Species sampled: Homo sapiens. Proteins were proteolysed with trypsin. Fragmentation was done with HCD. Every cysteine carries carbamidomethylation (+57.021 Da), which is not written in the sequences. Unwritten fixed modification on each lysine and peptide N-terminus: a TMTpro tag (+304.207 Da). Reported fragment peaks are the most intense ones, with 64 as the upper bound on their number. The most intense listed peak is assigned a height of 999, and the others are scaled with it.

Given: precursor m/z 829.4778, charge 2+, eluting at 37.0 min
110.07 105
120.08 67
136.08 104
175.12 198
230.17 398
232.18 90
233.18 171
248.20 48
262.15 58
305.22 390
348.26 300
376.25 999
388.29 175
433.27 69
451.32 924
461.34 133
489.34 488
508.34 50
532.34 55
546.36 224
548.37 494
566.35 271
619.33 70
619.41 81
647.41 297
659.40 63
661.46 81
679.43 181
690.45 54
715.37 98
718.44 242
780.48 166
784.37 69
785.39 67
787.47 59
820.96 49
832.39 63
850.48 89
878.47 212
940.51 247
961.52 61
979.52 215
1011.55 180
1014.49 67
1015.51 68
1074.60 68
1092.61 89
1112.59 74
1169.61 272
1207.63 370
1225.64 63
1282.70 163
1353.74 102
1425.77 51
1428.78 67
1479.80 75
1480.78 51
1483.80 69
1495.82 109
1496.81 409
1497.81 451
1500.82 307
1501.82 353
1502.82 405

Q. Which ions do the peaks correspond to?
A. 451.32 y1; 566.35 y2; 679.43 y3; 780.48 y4; 940.51 y5; 1011.55 y6; 1112.59 y7; 1169.61 y8; 1282.70 y9; 376.25 b1; 489.34 b2; 546.36 b3; 647.41 b4; 718.44 b5; 878.47 b6; 979.52 b7; 1092.61 b8; 1207.63 b9; 961.52 b7-18; 1074.60 b8-18; 348.26 a1; 461.34 a2; 619.41 a4; 690.45 a5; 850.48 a6; 820.96 precursor-17(2+); 305.22 cleaved tag

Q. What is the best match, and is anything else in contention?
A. AIGTACTLDK
How sure: high, 99%